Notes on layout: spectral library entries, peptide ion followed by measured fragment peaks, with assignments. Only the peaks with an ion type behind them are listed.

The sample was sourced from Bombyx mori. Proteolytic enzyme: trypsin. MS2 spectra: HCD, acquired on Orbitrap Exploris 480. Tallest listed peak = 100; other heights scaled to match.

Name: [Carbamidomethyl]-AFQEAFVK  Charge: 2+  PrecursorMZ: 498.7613
120.081 100 immonium F
129.103 17 y1-H2O
130.086 14 y1-NH3
147.113 30 y1
191.119 5 int(AF-CO)
201.089 3 int(EA)
219.114 5 int(AF)
246.182 13 y2
248.140 75 a2
258.109 7 int(QE)
276.134 12 b2
311.136 4 int(QEA-H2O)
329.147 14 int(QEA)
348.155 8 int(EAF)
393.250 12 y3
405.178 3 int(FQE)
447.222 3 int(EAFV)
464.289 14 y4
476.214 14 int(FQEA)
533.236 4 b4
593.331 21 y5
703.379 9 y6-H2O
704.365 29 y6-NH3
721.389 34 y6
868.458 18 y7
Confidence: strong

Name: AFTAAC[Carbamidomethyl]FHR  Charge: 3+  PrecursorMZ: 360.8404
115.087 6 int(AA-CO)
120.081 100 immonium F
133.043 5 immonium C(cam)
143.082 6 int(AA)
145.097 28 int(TA-CO)
155.081 4 int(TA-H2O)
158.093 2 y1-NH3
173.092 16 int(TA)
175.119 21 y1
191.118 31 a2
219.113 5 b2
230.127 9 y3^2
232.076 2 int(AC[Carbamidomethyl])
244.130 2 int(TAA)
285.136 2 int(FH)
295.154 3 y2-NH3
301.632 2 y4-NH3^2
302.151 2 b3-H2O
310.142 6 y4^2
312.179 7 y2
345.661 9 y5^2
381.179 4 y6^2
431.706 1 y7^2
459.247 20 y3
602.255 2 y4-NH3
619.278 20 y4
673.290 2 y5-NH3
690.316 30 y5
761.351 11 y6
862.404 2 y7
Confidence: very strong

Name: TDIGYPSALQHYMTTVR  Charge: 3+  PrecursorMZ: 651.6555
157.097 5 int(PS-CO)
158.093 5 y1-NH3
167.082 7 int(PS-H2O)
171.113 7 int(IG)
175.119 20 y1
183.114 6 int(TV-H2O)
185.092 10 int(PS)
189.087 23 a2
193.098 18 int(GY-CO)
201.124 30 int(TV)
217.082 44 b2
221.094 5 int(GY)
229.119 10 int(DI)
238.119 18 int(PSA-H2O)
242.151 5 int(LQ)
256.129 27 int(PSA)
286.140 6 int(DIG)
330.170 5 b3
387.189 9 b4
454.225 11 y7^2
476.285 9 y4
497.273 7 int(PSALQ)
509.745 5 y8-NH3^2
574.799 5 y9^2
607.326 20 y5
610.319 14 y10^2
634.333 10 int(PSALQH)
653.834 16 y11^2
693.356 8 y12-H2O^2
693.852 10 y12-NH3^2
702.360 100 y12^2
770.388 41 y6
783.893 8 y13^2
812.403 11 y14^2
907.448 59 y7
1018.489 7 y8-NH3
1035.507 46 y8
1148.589 20 y9
1219.629 11 y10
1306.666 16 y11
1403.714 16 y12
Confidence: very strong

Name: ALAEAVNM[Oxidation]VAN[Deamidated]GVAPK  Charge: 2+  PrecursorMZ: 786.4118
157.134 52 a2
185.129 61 b2
244.165 94 y2
256.165 65 b3
315.203 38 y3
471.295 63 y5
586.323 44 y6
652.341 46 b7-NH3
657.358 50 y7
968.475 34 b10-H2O
1017.502 56 y10
1083.507 100 b11-H2O
1084.497 40 b11-NH3
Confidence: very strong